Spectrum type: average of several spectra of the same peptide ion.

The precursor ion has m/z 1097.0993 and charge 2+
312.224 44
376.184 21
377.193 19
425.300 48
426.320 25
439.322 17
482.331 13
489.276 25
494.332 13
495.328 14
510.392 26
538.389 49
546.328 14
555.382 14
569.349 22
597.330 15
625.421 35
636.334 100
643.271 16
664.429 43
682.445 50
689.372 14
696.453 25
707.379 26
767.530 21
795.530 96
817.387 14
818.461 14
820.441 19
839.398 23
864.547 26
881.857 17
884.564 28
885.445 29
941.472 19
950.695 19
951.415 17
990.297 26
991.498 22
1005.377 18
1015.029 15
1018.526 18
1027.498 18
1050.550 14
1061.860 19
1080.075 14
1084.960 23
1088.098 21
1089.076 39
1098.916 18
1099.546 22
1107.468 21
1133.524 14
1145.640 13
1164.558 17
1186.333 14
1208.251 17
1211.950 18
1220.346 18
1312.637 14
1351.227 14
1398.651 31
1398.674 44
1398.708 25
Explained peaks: [(376.184, "y3+ +NSR"), (489.276, "y4+ +L"), (636.334, "y5+ +F"), (707.379, "y6+ +A"), (820.441, "y7+ +L"), (1164.558, "y10+ +DND"), (1398.674, "y12+ +SF"), (941.472, "y17++"), (312.224, "b3+ +VLV"), (425.300, "b4+ +I"), (538.389, "b5+ +L"), (625.421, "b6+ +S"), (682.445, "b7+ +G"), (795.530, "b8+ +L"), (689.372, "y6-H2O+"), (664.429, "b7-H2O+"), (864.547, "b9-H2O+"), (510.392, "a5+"), (767.530, "a8+"), (1088.098, "prec-H2O++"), (439.322, "int(LVIL)")]
Hits:
1. VLVILSGLSFDNDLAFLNSR - 0.99
Molecular formula: C100H161N25O30
Bonds covered: 12 of 19
Order not fixed by the main ion series: V1-V3, S9-F10, D11-D13, N18-R20

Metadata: Sample source (organism): Zea mays. Fragmentation used: CID.